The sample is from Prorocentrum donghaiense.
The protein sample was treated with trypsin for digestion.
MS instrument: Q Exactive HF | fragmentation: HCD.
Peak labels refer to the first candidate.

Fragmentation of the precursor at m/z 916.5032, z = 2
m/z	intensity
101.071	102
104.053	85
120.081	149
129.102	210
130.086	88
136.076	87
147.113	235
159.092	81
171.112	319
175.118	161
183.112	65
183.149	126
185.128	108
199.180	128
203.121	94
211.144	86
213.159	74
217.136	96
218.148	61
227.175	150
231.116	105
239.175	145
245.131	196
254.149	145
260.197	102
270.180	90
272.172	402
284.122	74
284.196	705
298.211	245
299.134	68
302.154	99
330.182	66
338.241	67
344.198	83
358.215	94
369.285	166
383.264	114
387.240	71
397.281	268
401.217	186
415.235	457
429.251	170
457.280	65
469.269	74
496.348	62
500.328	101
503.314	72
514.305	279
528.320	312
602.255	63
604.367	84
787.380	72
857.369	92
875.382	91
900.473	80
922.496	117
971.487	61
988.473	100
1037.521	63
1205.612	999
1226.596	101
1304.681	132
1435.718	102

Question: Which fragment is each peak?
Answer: {"M immonium": 104.05, "F immonium": 120.08, "y1-H2O": 129.10, "y1-NH3": 130.09, "y1": 147.11, "b2": 171.11, "y2": 218.15, "int. PAD": 284.12, "b3": 284.20, "int. ALI": 298.21, "int. IMV": 344.20, "int. LIM": 358.22, "a4": 369.29, "b4": 397.28, "int. ALIM": 429.25, "int. LIMV": 457.28, "a5": 500.33, "y5": 503.31, "b5": 528.32, "int. PADGNF": 602.26, "y6": 604.37, "y9": 922.50, "y10": 1037.52, "y12": 1205.61, "y13": 1304.68, "y14": 1435.72}

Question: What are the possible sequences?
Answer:
1. VALIMVPADGNFTTAIAK | confident, 99%

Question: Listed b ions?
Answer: b2, b3, b4 and b5.